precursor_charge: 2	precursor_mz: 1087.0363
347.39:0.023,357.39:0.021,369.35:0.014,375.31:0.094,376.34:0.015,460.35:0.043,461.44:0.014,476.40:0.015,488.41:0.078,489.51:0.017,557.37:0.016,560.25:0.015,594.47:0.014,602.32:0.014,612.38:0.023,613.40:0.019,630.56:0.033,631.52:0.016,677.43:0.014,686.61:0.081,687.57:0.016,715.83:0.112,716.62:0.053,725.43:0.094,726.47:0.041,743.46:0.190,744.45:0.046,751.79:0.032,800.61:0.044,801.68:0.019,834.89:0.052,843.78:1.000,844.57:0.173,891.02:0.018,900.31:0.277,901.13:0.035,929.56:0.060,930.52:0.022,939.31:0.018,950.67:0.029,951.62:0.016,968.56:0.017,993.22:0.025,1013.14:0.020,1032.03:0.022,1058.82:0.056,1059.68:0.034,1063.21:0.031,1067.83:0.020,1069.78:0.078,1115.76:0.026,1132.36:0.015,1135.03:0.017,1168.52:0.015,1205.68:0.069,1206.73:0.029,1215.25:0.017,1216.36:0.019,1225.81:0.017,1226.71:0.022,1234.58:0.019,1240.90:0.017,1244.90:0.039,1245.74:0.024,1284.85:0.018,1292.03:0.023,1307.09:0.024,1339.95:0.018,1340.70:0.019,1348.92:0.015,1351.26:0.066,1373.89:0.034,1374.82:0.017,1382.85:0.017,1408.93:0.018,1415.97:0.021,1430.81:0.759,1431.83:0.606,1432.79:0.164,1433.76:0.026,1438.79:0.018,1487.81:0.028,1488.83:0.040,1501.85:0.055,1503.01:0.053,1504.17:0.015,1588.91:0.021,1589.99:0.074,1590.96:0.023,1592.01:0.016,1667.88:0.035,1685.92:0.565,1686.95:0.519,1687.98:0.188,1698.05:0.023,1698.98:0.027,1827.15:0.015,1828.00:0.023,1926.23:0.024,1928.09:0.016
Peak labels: 843.78 -> y15^2+ | 1430.81 -> y12 | 1431.83 -> y12 isotope | 1685.92 -> y15 | 1686.95 -> y15 isotope | 900.31 -> y16^2+ | 743.46 -> b7 | 715.83 -> y12^2+ | 375.31 -> b3 | 725.43 -> b7-H2O | 686.61 -> y6 | 488.41 -> b4 | 1205.68 -> y10 | 929.56 -> y8 | 1501.85 -> y13 | 1503.01 -> y13 isotope | 744.45 -> b7 isotope | 800.61 -> y7 | 460.35 -> a4 | 1667.88 -> y15-H2O | 950.67 -> b9-H2O | 1206.73 -> y10 isotope | 1487.81 -> b13 | 1115.76 -> b10 | 993.22 -> y17^2+ | 347.39 -> y3 | 1226.71 -> b11-H2O | 930.52 -> y8 isotope | 1588.91 -> y14 | 801.68 -> y7 isotope | 968.56 -> b9 | 489.51 -> b4 isotope | 687.57 -> y6 isotope | 476.40 -> y4 | 376.34 -> b3 isotope
Putative peptide: MGWLPSAPQFEENPLEVTK, 99%
Modified residues: none
Precursor error: +0.9 ppm
Order not fixed by the main ion series: M1-G2, P8-Q9, P14-L15, V17-K19

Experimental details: The study covers Bathymodiolus thermophilus and Bathymodiolus azoricus. Experimental condition: material: gill tissue. The proteins had been digested by trypsin. Fragment m/z values are accurate only to about 0.5.